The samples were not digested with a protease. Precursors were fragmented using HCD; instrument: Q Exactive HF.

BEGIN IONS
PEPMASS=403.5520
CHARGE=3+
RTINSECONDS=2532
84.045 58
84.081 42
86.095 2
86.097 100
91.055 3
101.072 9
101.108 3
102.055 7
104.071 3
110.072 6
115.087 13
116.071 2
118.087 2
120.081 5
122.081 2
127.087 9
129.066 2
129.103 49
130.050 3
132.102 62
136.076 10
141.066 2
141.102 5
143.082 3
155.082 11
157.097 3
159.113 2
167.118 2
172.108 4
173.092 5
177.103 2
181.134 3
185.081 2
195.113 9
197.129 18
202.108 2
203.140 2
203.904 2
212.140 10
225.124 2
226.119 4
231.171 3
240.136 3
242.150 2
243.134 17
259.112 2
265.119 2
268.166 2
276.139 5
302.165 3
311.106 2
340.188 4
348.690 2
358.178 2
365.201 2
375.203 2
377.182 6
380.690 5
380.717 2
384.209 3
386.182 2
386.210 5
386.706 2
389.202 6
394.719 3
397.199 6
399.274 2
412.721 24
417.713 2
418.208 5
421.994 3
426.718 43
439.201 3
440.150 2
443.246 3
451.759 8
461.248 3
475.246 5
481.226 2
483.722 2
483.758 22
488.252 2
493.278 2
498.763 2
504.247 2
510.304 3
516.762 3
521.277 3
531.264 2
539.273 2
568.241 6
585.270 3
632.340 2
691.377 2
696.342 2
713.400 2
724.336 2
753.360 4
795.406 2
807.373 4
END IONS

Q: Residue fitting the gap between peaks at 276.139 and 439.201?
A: The interval measures 163.062 and matches tyrosine (Y), residue mass 163.063.

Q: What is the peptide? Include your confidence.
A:
1. KM[+15.9949]YEKVGPQL	high, 99%

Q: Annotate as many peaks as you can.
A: [(132.102, "y1+"), (276.139, "b2+"), (439.201, "b3+"), (568.241, "b4+"), (696.342, "b5+"), (795.406, "b6+"), (426.718, "b7++"), (475.246, "b8++"), (539.273, "b9++"), (242.150, "y2-H2O+"), (243.134, "y2-NH3+"), (340.188, "y3-NH3+"), (212.140, "b2-CH4SO+"), (259.112, "b2-NH3+"), (375.203, "b3-CH4SO+"), (504.247, "b4-CH4SO+"), (632.340, "b5-CH4SO+"), (389.202, "b6-H2O++"), (417.713, "b7-H2O++"), (418.208, "b7-NH3++"), (101.108, "a1+"), (440.150, "M[+15.9949]YE internal"), (84.045, "immonium E-H2O"), (84.081, "immonium K-NH3"), (86.097, "immonium L/I"), (101.072, "immonium Q"), (102.055, "immonium E"), (136.076, "immonium Y")]

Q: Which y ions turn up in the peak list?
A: y1.

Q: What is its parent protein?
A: ATPase MORC2 (MORC2, Q9Y6X9), residues 392 to 401.

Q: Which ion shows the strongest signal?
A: Peak at m/z 86.097, assigned immonium L/I: the immonium ion of leucine or isoleucine.

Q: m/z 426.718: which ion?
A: Ion: b7++. m/z: 426.718. Corresponds to the first 7 residues (KMYEKVG), charge 2+.